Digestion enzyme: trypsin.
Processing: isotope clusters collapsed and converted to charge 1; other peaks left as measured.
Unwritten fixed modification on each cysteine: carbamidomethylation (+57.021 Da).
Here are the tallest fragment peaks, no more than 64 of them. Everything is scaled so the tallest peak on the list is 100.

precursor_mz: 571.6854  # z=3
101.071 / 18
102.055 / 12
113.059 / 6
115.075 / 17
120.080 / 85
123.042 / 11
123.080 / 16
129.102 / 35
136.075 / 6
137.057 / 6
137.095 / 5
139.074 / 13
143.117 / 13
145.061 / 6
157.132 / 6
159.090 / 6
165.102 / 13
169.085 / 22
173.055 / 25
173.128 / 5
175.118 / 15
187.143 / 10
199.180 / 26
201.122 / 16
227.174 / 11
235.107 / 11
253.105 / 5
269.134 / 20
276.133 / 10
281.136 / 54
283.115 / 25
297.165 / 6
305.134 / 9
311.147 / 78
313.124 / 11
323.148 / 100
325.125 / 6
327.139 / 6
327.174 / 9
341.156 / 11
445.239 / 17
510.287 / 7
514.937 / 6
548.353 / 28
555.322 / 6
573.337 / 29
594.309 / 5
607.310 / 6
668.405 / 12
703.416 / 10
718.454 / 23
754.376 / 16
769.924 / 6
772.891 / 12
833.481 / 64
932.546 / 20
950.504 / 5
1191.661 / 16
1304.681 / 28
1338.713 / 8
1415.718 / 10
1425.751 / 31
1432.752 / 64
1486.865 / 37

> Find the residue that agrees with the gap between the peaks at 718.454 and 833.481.
Observed 115.027, residue mass 115.027, matched to aspartate (D).

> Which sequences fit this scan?
#1 IIKQQGLVDGLFLLR, 99%

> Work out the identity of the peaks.
immonium Q 101.071
immonium F 120.080
y1 175.118
a2 199.180
b2 227.174
y4 548.353
b6 668.405
y6 718.454
y7 833.481
y8 932.546
y13 1486.865

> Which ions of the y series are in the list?
y1, y4, y6, y7, y8 and y13.

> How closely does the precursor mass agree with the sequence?
Computed m/z 571.6856, giving -0.3 ppm error.

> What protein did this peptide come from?
Growth factor receptor-bound protein 10 (GRB10, Q13322, Homo sapiens), residues 506 to 520; it is shared, with other genes numbering 1.

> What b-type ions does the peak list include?
b2 and b6.